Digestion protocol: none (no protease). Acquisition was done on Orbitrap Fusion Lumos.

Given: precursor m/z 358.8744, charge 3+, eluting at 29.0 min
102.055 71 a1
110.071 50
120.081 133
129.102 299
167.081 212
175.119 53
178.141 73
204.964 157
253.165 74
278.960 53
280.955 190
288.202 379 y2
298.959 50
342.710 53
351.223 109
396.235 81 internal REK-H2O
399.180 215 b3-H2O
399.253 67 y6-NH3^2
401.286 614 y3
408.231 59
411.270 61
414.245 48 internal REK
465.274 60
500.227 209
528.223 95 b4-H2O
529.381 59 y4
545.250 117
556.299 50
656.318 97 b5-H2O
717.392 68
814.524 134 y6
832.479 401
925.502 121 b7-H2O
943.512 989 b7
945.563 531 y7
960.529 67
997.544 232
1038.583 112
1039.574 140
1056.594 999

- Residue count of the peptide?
  Number of residues: 8.

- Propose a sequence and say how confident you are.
  EMREKLRL
Confidence in the match: confident, 99%

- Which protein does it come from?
  Protein FAM193A (FAM193A, P78312), residues 813 to 820.